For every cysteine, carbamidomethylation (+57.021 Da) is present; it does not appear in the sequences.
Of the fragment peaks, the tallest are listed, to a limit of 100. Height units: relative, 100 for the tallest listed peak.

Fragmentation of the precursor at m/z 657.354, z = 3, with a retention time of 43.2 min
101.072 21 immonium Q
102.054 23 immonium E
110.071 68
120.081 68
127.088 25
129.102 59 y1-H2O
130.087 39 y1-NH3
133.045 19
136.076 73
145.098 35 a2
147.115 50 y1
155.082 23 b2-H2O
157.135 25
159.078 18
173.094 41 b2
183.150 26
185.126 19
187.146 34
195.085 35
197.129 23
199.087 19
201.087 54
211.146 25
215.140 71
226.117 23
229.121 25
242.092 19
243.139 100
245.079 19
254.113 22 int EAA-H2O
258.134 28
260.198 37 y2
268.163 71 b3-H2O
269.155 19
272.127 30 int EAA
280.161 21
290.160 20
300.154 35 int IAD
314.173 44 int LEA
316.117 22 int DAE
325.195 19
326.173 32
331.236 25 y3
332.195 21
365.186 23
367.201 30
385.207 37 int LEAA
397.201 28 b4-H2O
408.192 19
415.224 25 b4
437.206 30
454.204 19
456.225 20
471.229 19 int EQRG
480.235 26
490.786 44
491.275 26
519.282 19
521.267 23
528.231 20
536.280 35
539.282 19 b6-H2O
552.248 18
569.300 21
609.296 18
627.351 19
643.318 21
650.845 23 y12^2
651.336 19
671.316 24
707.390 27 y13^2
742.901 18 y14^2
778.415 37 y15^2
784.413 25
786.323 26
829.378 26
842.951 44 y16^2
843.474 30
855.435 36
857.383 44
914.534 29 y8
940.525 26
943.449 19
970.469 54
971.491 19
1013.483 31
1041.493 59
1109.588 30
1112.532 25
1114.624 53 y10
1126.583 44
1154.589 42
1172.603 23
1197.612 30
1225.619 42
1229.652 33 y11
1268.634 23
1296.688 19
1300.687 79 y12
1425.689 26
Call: ATLEAAIADAEQRGELAIK [99%]
Elemental formula: C84H144N24O30 | Calculated monoisotopic mass: 1969.0480 Da | Bonds covered: 12 of 18 | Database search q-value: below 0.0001 | Precursor neutral mass: 1969.040 Da

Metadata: Source species: Oryctolagus cuniculus cuniculus. Experimental condition: strain: paternal line R; material: spermatozoa. The digest was prepared with trypsin. Mass spectrometer used: TripleTOF 5600.